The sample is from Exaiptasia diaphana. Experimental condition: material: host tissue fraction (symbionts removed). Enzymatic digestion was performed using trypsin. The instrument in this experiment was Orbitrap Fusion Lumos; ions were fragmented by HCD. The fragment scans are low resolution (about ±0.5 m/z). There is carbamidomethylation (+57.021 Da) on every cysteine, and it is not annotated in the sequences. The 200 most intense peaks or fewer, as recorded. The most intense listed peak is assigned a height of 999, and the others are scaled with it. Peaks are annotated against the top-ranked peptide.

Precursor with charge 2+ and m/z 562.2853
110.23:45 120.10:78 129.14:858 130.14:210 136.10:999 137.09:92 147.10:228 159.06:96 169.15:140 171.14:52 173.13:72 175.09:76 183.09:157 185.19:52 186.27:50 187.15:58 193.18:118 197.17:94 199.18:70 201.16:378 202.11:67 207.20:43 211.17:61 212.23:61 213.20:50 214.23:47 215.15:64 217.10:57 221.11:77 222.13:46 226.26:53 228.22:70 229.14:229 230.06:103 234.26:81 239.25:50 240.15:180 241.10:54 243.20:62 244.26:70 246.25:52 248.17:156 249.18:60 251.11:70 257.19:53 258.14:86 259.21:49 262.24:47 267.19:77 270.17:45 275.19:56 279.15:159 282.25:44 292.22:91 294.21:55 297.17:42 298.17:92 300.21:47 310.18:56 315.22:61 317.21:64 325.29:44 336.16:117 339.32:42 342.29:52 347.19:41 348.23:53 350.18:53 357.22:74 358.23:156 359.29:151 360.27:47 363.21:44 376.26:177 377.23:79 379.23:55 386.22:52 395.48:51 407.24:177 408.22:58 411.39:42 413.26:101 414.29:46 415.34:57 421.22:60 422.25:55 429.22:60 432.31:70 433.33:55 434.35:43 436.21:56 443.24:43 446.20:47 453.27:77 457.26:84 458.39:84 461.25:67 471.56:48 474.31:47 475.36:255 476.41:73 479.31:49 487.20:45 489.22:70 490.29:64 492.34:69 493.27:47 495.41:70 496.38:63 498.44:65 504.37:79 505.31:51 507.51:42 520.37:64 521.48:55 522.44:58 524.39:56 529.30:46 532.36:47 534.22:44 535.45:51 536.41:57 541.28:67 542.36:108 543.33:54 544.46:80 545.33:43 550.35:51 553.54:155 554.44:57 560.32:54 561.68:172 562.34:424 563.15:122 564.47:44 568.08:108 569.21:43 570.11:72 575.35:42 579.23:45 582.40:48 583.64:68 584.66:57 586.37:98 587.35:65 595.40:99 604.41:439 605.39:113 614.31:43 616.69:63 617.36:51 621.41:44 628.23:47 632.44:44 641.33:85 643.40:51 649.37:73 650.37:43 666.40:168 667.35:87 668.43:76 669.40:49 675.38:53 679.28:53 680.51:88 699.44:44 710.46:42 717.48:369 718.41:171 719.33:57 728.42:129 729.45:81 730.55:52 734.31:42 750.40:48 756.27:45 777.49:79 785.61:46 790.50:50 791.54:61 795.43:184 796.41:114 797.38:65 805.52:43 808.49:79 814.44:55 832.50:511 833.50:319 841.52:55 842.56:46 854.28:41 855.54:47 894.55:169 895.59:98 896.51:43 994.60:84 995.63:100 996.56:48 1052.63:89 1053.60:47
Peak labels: y(1) +K (147.10), y(2) +T (248.17), y(3) +Q (376.26), y(4) +V (475.36), y(5) +E (604.41), y(6) +I (717.48), y(7) +D (832.50), y(8) +Y (995.63), y(9) +G (1052.63), b(2) +AG (129.14), b(3) +Y (292.22), b(4) +D (407.24), b(5) +I (520.37), b(6) +E (649.37), y(3)-H2O (358.23), y(5)-H2O (586.37), y(6)-H2O (699.44), y(7)-H2O (814.44), a(4) (379.23), precursor-H2O++ (553.54), Y immonium (136.10), b(4) isotope (408.22), y(4) isotope (476.41), y(5) isotope (605.39), y(6) isotope (718.41), y(7) isotope (833.50), y(8) isotope (996.56), y(9) isotope (1053.60)
Rank 1: AGYDIEVQTK
Estimated probability: 0.99
Formula: C49H78N12O18; Calculated mass: 1122.5557 Da; Error: +0.3 ppm; Matched intensity: 32%; Taxon: Exaiptasia diaphana; Measured neutral mass: 1122.556 Da; Residues whose order the peaks leave open: none